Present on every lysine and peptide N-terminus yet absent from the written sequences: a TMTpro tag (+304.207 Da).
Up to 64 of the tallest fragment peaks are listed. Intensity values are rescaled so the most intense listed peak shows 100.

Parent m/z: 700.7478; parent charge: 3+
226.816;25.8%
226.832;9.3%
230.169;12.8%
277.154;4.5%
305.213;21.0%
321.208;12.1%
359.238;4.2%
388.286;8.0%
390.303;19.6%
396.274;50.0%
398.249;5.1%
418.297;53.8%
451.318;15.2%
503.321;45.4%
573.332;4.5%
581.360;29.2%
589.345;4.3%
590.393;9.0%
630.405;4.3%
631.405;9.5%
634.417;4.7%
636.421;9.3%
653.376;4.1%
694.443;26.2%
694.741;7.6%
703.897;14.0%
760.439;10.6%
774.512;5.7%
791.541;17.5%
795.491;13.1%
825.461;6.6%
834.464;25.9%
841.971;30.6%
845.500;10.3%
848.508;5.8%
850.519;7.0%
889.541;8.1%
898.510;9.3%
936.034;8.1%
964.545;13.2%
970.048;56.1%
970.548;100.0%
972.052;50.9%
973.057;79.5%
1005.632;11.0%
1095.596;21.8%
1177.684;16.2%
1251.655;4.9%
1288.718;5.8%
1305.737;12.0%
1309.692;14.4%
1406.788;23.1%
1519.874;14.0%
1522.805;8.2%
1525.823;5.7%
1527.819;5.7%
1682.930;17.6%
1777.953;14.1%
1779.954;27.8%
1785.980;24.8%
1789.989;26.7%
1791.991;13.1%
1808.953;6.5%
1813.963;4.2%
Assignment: IYLTQGDVDAIRK
Posterior probability: 99%
Modifications: only the fixed ones; Molecular formula: C82[13C]14H160N20[15N]4O27; Theoretical neutral mass: 2099.2236 Da; Error: -1.0 ppm; Backbone bonds with an ion: 8 of 12; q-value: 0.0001; Order taken from the database: G6-D7, V8-D9, A10-R12
Fragment assignments:
226.816;25.8% <?>
226.832;9.3% <?>
230.169;12.8% <?>
277.154;4.5% <int. YL>
305.213;21.0% <intact tag>
321.208;12.1% <?>
359.238;4.2% <?>
388.286;8.0% <?>
390.303;19.6% <a1>
396.274;50.0% <y4²⁺>
398.249;5.1% <?>
418.297;53.8% <b1>
451.318;15.2% <y1>
503.321;45.4% <y6²⁺>
573.332;4.5% <?>
581.360;29.2% <b2>
589.345;4.3% <y8²⁺>
590.393;9.0% <y2-NH3>
630.405;4.3% <?>
631.405;9.5% <?>
634.417;4.7% <?>
636.421;9.3% <?>
653.376;4.1% <y9²⁺>
694.443;26.2% <b3>
694.741;7.6% <precursor-H2O³⁺>
703.897;14.0% <y10²⁺>
760.439;10.6% <y11²⁺>
774.512;5.7% <y4-NH3>
791.541;17.5% <y4>
795.491;13.1% <b4>
825.461;6.6% <b12²⁺>
834.464;25.9% <?>
841.971;30.6% <y12²⁺>
845.500;10.3% <?>
848.508;5.8% <?>
850.519;7.0% <?>
889.541;8.1% <y5-NH3>
898.510;9.3% <?>
936.034;8.1% <?>
964.545;13.2% <?>
970.048;56.1% <?>
970.548;100.0% <?>
972.052;50.9% <?>
973.057;79.5% <?>
1005.632;11.0% <y6>
1095.596;21.8% <b7>
1177.684;16.2% <y8>
1251.655;4.9% <?>
1288.718;5.8% <y9-NH3>
1305.737;12.0% <y9>
1309.692;14.4% <b9>
1406.788;23.1% <y10>
1519.874;14.0% <y11>
1522.805;8.2% <?>
1525.823;5.7% <?>
1527.819;5.7% <?>
1682.930;17.6% <y12>
1777.953;14.1% <?>
1779.954;27.8% <?>
1785.980;24.8% <?>
1789.989;26.7% <?>
1791.991;13.1% <?>
1808.953;6.5% <?>
1813.963;4.2% <?>

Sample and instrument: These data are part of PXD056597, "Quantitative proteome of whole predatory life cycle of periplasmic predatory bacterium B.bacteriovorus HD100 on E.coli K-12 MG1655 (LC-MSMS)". The sample analysed here came from Bdellovibrio bacteriovorus HD100. Digestion enzyme: trypsin. Spectrometer: Orbitrap Fusion Lumos.